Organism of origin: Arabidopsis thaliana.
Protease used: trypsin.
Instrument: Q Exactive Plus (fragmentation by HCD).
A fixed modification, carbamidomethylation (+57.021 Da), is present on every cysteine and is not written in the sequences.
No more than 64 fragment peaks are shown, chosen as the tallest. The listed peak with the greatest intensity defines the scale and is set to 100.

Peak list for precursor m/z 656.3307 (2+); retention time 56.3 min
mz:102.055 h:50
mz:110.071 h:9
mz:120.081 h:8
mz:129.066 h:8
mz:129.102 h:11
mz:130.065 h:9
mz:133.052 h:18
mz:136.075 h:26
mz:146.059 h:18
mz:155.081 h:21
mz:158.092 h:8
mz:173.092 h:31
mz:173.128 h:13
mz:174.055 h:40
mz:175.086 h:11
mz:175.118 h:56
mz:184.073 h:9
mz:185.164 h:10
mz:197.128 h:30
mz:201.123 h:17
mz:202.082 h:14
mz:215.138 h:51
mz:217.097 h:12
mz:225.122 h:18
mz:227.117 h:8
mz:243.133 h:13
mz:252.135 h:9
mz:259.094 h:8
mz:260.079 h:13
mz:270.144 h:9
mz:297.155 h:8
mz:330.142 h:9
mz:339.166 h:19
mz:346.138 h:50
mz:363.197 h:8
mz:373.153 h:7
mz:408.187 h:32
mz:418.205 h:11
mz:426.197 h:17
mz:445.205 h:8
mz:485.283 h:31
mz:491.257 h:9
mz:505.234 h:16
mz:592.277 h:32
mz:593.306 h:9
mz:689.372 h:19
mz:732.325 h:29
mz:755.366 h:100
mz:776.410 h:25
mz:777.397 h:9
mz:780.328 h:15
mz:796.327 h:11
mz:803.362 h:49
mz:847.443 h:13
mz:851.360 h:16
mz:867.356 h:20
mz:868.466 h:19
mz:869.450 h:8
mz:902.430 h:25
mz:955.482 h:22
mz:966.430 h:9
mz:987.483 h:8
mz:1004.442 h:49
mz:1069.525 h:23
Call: ELNSIYTQTSR, 0.99
PTMs: none; Theoretical neutral mass: 1310.6466 Da; Precursor mass error: +0.2 ppm; Intensity explained: 33%; Cleavages seen: 6 of 10; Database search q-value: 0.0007; Stretches of unproven order: E1-L2, S4-I5, Y6-T7, T9-S10
Interpreted peaks:
y6	755.366
y1	175.118
a2	215.138
a1	102.055
imm(Y)	136.075
y9	1069.525
y8	955.482
b3-H2O	339.166
b2-H2O	225.122
b4-H2O	426.197
b2	243.133
y4	491.257
y3	363.197
y1-NH3	158.092